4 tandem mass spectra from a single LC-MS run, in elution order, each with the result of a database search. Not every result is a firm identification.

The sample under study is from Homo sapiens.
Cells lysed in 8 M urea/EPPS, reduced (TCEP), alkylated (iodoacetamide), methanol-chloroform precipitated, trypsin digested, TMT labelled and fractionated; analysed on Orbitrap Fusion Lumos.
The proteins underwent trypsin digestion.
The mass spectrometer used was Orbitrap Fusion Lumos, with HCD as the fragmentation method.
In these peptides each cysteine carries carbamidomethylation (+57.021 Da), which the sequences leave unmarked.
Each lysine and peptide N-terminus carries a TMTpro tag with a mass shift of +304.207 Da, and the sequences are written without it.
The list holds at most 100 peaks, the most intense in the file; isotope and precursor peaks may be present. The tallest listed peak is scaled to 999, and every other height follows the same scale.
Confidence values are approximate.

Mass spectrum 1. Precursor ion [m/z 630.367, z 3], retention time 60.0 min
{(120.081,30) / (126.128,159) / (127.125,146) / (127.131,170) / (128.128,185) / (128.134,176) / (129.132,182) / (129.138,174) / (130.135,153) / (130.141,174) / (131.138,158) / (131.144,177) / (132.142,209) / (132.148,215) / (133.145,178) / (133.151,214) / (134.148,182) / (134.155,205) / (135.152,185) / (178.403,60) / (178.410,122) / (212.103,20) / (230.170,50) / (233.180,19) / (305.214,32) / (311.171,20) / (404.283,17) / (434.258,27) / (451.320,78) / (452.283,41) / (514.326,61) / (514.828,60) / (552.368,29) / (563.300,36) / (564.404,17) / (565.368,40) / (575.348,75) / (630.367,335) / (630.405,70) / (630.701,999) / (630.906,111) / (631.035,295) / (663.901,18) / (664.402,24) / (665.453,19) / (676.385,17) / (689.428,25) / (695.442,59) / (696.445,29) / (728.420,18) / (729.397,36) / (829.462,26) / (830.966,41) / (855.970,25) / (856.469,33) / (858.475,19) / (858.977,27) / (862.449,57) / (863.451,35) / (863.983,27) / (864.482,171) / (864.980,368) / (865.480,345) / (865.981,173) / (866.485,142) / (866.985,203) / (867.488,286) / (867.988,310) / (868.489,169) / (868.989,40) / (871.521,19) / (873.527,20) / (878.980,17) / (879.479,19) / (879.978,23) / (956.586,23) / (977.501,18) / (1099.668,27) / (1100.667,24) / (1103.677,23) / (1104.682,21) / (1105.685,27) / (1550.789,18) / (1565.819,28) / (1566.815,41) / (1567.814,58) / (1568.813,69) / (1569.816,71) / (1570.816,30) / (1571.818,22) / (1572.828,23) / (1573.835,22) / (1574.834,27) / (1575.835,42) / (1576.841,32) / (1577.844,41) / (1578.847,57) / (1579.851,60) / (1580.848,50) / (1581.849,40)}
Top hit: no peptide assigned

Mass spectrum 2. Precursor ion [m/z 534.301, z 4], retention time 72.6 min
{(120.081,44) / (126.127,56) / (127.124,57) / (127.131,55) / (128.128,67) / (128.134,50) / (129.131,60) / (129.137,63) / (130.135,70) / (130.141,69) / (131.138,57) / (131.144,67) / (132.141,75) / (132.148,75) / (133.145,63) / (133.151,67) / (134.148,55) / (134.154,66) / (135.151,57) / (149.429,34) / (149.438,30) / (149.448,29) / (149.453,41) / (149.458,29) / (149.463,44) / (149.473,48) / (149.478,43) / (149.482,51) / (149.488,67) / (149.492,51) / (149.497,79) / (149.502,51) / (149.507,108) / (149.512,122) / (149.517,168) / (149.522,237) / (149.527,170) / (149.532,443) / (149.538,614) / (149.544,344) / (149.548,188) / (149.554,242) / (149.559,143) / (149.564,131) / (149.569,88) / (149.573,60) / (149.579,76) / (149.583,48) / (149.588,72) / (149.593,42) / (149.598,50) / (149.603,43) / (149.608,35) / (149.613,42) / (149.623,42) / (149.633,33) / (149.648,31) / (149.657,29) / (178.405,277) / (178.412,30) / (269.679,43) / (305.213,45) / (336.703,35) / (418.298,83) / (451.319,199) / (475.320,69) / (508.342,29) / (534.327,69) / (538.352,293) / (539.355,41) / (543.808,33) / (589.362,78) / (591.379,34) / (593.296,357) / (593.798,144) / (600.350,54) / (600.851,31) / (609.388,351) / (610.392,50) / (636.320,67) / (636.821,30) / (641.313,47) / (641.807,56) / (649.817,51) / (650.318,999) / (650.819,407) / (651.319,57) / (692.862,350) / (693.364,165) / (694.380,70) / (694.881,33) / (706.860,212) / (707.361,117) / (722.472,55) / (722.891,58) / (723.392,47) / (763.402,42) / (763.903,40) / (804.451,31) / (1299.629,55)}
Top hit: IGNTGGMLDNILASK, carrying a sodium ion in place of a proton (+21.982 Da) at an undetermined site (probable, 90%)
Species: Homo sapiens
What each peak is: 609.39 (y3), 538.35 (y2), 451.32 (y1), 418.30 (b1), 589.36 (b3), 132.15 (reporter ion), 132.14 (reporter ion), 130.14 (reporter ion), 694.38 (y10++), 475.32 (b2), 130.14 (reporter ion), 128.13 (reporter ion), 131.14 (reporter ion), 133.15 (reporter ion), 134.15 (reporter ion), 133.15 (reporter ion), 129.14 (reporter ion), 129.13 (reporter ion), 722.89 (y11++), 127.12 (reporter ion), 131.14 (reporter ion), 135.15 (reporter ion), 126.13 (reporter ion), 134.15 (reporter ion), 722.47 (y4), 127.13 (reporter ion), 1299.63 (b10), 600.35 (y8++), 610.39 (y3 M+1), 128.13 (reporter ion), 723.39 (y11++ M+1), 305.21 (intact tag), 269.68 (y2++), 539.36 (y2 M+1), 591.38 (y3-H2O), 694.88 (y10++ M+1), 543.81 (y7++), 600.85 (y8++ M+1), 804.45 (b6)

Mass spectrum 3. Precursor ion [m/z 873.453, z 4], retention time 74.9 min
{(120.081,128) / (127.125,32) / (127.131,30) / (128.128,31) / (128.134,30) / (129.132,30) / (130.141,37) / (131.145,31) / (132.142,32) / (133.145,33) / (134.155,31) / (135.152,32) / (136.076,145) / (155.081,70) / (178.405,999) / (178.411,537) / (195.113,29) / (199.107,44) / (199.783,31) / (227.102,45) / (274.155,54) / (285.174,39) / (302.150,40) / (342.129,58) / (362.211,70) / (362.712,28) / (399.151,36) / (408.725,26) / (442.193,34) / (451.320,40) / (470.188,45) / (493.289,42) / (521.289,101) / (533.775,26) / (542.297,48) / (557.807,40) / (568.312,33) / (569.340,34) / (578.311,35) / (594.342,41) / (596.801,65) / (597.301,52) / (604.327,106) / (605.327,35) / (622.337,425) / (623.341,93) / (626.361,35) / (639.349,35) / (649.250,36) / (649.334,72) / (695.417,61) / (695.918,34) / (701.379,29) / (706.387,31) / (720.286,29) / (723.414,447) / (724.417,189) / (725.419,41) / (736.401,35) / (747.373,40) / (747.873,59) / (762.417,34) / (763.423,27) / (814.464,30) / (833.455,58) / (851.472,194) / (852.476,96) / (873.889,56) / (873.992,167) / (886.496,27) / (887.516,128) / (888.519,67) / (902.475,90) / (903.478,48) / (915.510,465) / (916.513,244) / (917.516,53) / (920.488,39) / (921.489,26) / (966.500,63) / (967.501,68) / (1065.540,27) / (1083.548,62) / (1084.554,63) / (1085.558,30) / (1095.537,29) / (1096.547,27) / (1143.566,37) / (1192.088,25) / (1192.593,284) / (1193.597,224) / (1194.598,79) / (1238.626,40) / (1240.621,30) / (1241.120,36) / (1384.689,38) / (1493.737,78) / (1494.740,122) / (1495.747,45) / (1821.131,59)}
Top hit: SETPPVPPPPPYLASYPGFPEN(+0.98)GAPGPPISR (secure, 99%)
Modified residues: deamidation on N22
Elemental formula: C157[13C]7H241N35[15N]2O47
Monoisotopic mass: 3489.7781 Da
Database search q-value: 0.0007
Species: Homo sapiens
What each peak is: 915.51 (b6), 723.41 (y7), 622.34 (b3), 1192.59 (y12), 916.51 (b6 M+1), 1193.60 (y12 M+1), 851.47 (y9), 724.42 (y7 M+1), 136.08 (immonium Y), 887.52 (a6), 120.08 (immonium F), 1494.74 (y15 M+1), 604.33 (b3-H2O), 521.29 (b2), 852.48 (y9 M+1), 623.34 (b3 M+1), 1194.60 (y12 M+2), 1493.74 (y15), 649.33 (internal PPPPPY), 362.21 (y7++), 155.08 (internal PG), 967.50 (y10 M+1), 888.52 (a6 M+1), 596.80 (y12++), 966.50 (y10), 747.87 (y15++ M+1), 833.46 (y9-H2O), 342.13 (internal PEN(+0.98)), 917.52 (b6 M+2), 597.30 (y12++ M+1), 542.30 (internal PPYLA), 1495.75 (y15 M+2), 227.10 (internal PE), 470.19 (internal PEN(+0.98)GA), 199.11 (internal TP), 493.29 (a2), 725.42 (y7 M+2), 594.34 (a3), 747.37 (y15++), 302.15 (internal PGF), 285.17 (y5++), 130.14 (reporter ion), 399.15 (internal PEN(+0.98)G), 605.33 (b3-H2O M+1), 626.36 (y6), 639.35 (internal PPPYLA), 569.34 (y5), 568.31 (internal PPPYL), 133.15 (reporter ion), 127.13 (reporter ion), 135.15 (reporter ion), 132.14 (reporter ion), 134.16 (reporter ion), 128.13 (reporter ion), 706.39 (y7-NH3), 131.15 (reporter ion), 128.13 (reporter ion), 129.13 (reporter ion), 127.13 (reporter ion), 195.11 (internal PP), 701.38 (b4-H2O), 1095.54 (y11), 362.71 (y7++ M+1), 1096.55 (y11 M+1)

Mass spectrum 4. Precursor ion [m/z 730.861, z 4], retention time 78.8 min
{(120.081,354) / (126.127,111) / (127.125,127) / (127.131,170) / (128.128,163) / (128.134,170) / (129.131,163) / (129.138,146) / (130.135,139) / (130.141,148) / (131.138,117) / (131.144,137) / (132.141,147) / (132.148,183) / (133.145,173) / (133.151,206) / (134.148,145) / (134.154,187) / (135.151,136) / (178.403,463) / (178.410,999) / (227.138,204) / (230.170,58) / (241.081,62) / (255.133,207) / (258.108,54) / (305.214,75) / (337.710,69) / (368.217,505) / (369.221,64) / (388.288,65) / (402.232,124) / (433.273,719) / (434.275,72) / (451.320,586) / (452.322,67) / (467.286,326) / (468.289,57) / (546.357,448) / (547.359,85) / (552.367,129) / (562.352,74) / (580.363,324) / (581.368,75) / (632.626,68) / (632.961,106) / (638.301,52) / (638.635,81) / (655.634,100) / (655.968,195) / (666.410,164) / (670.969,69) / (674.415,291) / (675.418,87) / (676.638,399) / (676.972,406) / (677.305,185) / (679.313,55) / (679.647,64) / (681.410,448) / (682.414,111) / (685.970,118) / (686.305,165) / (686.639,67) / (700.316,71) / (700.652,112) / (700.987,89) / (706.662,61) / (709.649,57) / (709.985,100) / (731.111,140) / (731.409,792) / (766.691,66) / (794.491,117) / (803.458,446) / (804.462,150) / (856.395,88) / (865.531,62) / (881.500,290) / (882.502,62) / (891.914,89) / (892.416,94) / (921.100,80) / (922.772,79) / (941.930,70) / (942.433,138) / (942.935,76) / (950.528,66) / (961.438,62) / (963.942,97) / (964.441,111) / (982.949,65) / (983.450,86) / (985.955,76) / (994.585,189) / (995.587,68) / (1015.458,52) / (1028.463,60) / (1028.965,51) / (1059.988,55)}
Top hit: QLQEFSTAIEEYNCALTEK + a calcium ion in place of two protons (+37.947 Da) (site open) (probable, 90%)
Species: Homo sapiens
What each peak is: 433.27 (b1), 451.32 (y1), 546.36 (b2), 681.41 (y3), 803.46 (b4), 120.08 (immonium F), 580.36 (y2), 674.42 (b3), 133.15 (reporter ion), 134.15 (reporter ion), 132.15 (reporter ion), 133.15 (reporter ion), 128.13 (reporter ion), 127.13 (reporter ion), 128.13 (reporter ion), 129.13 (reporter ion), 804.46 (b4 M+1), 130.14 (reporter ion), 132.14 (reporter ion), 129.14 (reporter ion), 134.15 (reporter ion), 130.14 (reporter ion), 942.43 (y13++), 131.14 (reporter ion), 135.15 (reporter ion), 127.13 (reporter ion), 794.49 (y4), 131.14 (reporter ion), 126.13 (reporter ion), 682.41 (y3 M+1), 892.42 (y12++ M+1), 891.91 (y12++), 856.40 (y11++), 675.42 (b3 M+1), 547.36 (b2 M+1), 942.94 (y13++ M+1), 985.96 (y14++), 581.37 (y2 M+1), 305.21 (intact tag), 562.35 (y2-H2O), 434.28 (b1 M+1), 452.32 (y1 M+1), 950.53 (b5), 865.53 (y5)